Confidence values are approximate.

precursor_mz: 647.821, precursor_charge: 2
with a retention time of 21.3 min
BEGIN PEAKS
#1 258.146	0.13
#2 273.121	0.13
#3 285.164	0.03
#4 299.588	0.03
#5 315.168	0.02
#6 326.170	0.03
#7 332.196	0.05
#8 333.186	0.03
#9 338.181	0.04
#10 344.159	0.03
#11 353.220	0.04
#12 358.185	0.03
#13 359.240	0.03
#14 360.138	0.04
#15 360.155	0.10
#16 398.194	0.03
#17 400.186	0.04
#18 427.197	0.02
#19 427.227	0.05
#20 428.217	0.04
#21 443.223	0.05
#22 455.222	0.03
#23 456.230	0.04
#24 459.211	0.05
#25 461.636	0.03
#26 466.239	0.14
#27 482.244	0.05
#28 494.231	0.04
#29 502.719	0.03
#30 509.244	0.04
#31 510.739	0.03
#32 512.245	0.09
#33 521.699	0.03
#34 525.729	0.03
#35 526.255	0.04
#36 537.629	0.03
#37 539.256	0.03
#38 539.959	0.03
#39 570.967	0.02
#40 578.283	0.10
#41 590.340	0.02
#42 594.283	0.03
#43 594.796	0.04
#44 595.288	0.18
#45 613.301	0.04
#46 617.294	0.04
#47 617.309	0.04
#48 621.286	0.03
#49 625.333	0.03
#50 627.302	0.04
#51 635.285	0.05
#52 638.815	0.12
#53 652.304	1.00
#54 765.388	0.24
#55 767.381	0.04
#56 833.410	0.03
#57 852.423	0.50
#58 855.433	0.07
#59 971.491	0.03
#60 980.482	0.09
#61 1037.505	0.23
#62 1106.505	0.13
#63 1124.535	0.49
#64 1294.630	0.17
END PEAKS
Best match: AVSGQSIGEQYR, near certain, 99%
PTMs: none
Elemental formula: C54H87N17O20
Calculated mass: 1293.6313 Da
Share of listed intensity explained: 69%
Cleavages seen: 9 of 11
Protein's organism: Caulobacter vibrioides
Measured neutral mass: 1293.627 Da
Fragment ions:
BEGIN PEAKS
#1 258.146	0.13 [b3]
#2 273.121	0.13 [internal SGQ]
#3 285.164	0.03 [unassigned]
#4 299.588	0.03 [unassigned]
#5 315.168	0.02 [b4]
#6 326.170	0.03 [unassigned]
#7 332.196	0.05 [unassigned]
#8 333.186	0.03 [unassigned]
#9 338.181	0.04 [y2]
#10 344.159	0.03 [unassigned]
#11 353.220	0.04 [unassigned]
#12 358.185	0.03 [unassigned]
#13 359.240	0.03 [unassigned]
#14 360.138	0.04 [unassigned]
#15 360.155	0.10 [internal SGQS]
#16 398.194	0.03 [unassigned]
#17 400.186	0.04 [unassigned]
#18 427.197	0.02 [unassigned]
#19 427.227	0.05 [unassigned]
#20 428.217	0.04 [internal IGEQ]
#21 443.223	0.05 [b5]
#22 455.222	0.03 [unassigned]
#23 456.230	0.04 [unassigned]
#24 459.211	0.05 [unassigned]
#25 461.636	0.03 [unassigned]
#26 466.239	0.14 [y3]
#27 482.244	0.05 [unassigned]
#28 494.231	0.04 [unassigned]
#29 502.719	0.03 [unassigned]
#30 509.244	0.04 [unassigned]
#31 510.739	0.03 [y9-NH3^2]
#32 512.245	0.09 [b6-H2O]
#33 521.699	0.03 [unassigned]
#34 525.729	0.03 [unassigned]
#35 526.255	0.04 [unassigned]
#36 537.629	0.03 [unassigned]
#37 539.256	0.03 [unassigned]
#38 539.959	0.03 [unassigned]
#39 570.967	0.02 [unassigned]
#40 578.283	0.10 [unassigned]
#41 590.340	0.02 [unassigned]
#42 594.283	0.03 [unassigned]
#43 594.796	0.04 [unassigned]
#44 595.288	0.18 [y4]
#45 613.301	0.04 [unassigned]
#46 617.294	0.04 [unassigned]
#47 617.309	0.04 [unassigned]
#48 621.286	0.03 [unassigned]
#49 625.333	0.03 [b7-H2O]
#50 627.302	0.04 [unassigned]
#51 635.285	0.05 [y5-NH3]
#52 638.815	0.12 [prec-H2O^2]
#53 652.304	1.00 [y5]
#54 765.388	0.24 [y6]
#55 767.381	0.04 [unassigned]
#56 833.410	0.03 [unassigned]
#57 852.423	0.50 [y7]
#58 855.433	0.07 [unassigned]
#59 971.491	0.03 [unassigned]
#60 980.482	0.09 [y8]
#61 1037.505	0.23 [y9]
#62 1106.505	0.13 [y10-H2O]
#63 1124.535	0.49 [y10]
#64 1294.630	0.17 [unassigned]
END PEAKS

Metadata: This sample is of Caulobacter vibrioides NA1000 origin. Experimental condition: strain: NA1000; material: whole cells. Digestion: trypsin. The spectra were recorded on timsTOF Pro.